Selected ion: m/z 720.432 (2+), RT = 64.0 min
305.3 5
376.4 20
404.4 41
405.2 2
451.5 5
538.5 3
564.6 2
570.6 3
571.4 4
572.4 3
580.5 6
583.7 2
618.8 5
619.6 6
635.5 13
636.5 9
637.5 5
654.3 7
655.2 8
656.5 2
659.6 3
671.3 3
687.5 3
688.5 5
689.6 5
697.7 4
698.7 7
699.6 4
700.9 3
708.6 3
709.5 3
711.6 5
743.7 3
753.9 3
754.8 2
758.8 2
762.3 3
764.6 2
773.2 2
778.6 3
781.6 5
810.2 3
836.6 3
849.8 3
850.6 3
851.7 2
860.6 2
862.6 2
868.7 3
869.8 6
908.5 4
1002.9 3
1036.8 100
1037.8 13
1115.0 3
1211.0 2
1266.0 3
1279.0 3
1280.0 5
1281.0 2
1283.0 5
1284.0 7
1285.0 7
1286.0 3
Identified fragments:
  571.4 y5
  781.6 y7
  868.7 y8
  1036.8 y10
  404.4 b1
  659.6 b4
  869.8 b6
  1266.0 b10
  764.6 y7-17
  850.6 y8-18
  376.4 a1
  1037.8 y10 isotope
Top hit: (+304.21)-VPASPLPGLER 98%
Chemical formula: C59[13C]7H111N15[15N]2O18
Monoisotopic mass: 1438.8469 Da
Matched intensity: 50%
Backbone bonds with an ion: 5 of 10
Residues whose order the peaks leave open: P2-A3, P5-L6, P7-E10

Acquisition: Organism of origin: Homo sapiens. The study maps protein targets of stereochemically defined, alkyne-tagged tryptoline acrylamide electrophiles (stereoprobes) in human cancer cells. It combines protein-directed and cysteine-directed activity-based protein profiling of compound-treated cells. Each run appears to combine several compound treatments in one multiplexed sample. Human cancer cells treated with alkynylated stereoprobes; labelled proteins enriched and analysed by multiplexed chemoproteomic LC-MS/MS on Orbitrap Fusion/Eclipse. Recorded for this sample: strain: Ramos; material: cells. The peptides come from proteins digested with trypsin. The fragments were produced by CID. Fragments were measured at unit resolution, so match them within 0.5 m/z.